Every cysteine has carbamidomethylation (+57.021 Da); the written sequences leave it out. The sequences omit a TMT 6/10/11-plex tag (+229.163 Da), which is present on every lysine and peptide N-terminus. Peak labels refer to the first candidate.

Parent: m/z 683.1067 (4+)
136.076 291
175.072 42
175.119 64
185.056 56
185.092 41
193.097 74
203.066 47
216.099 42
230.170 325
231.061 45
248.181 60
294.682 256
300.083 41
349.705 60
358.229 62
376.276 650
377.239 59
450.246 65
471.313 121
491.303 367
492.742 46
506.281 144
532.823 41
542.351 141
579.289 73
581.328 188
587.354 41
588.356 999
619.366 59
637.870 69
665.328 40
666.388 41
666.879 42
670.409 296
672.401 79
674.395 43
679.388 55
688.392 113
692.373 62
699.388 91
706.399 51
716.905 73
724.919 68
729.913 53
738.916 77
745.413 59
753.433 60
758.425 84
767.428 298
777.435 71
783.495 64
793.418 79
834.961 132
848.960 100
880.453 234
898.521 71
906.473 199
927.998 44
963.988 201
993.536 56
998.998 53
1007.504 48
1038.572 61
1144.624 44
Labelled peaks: 136.076 Y immonium; 175.072 internal DS-CO; 185.056 internal DS-H2O; 203.066 internal DS; 216.099 internal SQ; 230.170 intact tag; 231.061 internal DD; 294.682 y3 2+; 349.705 y4-H2O 2+; 376.276 y1; 377.239 b1; 491.303 y2; 506.281 b2; 581.328 b8 2+; 588.356 y3; 619.366 b3; 637.870 b9 2+; 679.388 b10-H2O 2+; 688.392 b10 2+; 699.388 y4-NH3; 706.399 b4; 729.913 b11-H2O 2+; 738.916 b11 2+; 758.425 b12-H2O 2+; 767.428 b12 2+; 777.435 b5; 848.960 b13 2+; 906.473 b14 2+; 963.988 b15 2+; 998.998 b16-NH3 2+; 1007.504 b16 2+; 1144.624 b8-NH3
Candidate: FEISAIRDLTTGYDDSQPDK (confidence 99%)
Mods: only the fixed ones | Elemental formula: C114[13C]8H191N27[15N]2O41 | Explained intensity: 68% | Bond coverage: 17 of 19 | Measured neutral mass: 2728.398 Da | Stretches of unproven order: I6-D8

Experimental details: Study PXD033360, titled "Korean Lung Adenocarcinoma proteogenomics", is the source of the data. This one is from Homo sapiens. Proteins were proteolysed with trypsin. Instrument = Q Exactive; fragmentation = HCD.